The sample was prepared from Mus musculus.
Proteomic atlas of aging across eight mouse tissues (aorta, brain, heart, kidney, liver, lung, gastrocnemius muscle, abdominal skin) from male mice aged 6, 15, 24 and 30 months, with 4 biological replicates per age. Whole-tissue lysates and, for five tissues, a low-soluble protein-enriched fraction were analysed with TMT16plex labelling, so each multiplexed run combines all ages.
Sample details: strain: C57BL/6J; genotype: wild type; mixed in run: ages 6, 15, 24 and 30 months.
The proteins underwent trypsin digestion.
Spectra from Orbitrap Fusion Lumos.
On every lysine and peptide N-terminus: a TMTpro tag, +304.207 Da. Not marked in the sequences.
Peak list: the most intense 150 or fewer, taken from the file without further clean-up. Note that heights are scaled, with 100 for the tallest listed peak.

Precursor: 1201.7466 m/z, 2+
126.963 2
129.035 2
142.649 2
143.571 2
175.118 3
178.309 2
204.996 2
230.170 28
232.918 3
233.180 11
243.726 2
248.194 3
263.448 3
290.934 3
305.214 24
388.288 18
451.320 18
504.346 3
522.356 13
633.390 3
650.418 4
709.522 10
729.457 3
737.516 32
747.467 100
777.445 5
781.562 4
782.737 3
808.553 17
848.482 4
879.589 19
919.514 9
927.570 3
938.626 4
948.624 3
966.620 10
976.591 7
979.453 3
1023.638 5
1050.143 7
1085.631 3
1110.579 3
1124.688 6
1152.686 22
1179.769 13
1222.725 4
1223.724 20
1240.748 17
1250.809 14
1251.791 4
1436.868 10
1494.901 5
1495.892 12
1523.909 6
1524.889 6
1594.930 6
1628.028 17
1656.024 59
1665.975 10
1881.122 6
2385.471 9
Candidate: KAASGEAKPQAK - 0.99
Elemental formula: C82[13C]28H188N20[15N]8O29 | Theoretical neutral mass: 2401.4799 Da | Bond coverage: 11 of 11 | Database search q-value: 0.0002 | From protein: Histone H1.2 (H1-2, P15864) | Position in protein: 110-121 | Taxon: Mus musculus | Neutral mass: 2401.479 Da | Order not shown by the fragments: none
Peak labels:
451.320 y1
522.356 y2
650.418 y3
747.467 y4
1179.769 y5
1250.809 y6
1436.868 y8
1523.909 y9
1594.930 y10
1665.975 y11
737.516 b1
808.553 b2
879.589 b3
966.620 b4
1023.638 b5
1152.686 b6
1223.724 b7
1656.024 b8
1881.122 b10
976.591 b11^2
504.346 y2-18
633.390 y3-17
729.457 y4-18
709.522 a1
938.626 a4
1124.688 a6
1628.028 a8
305.214 cleaved tag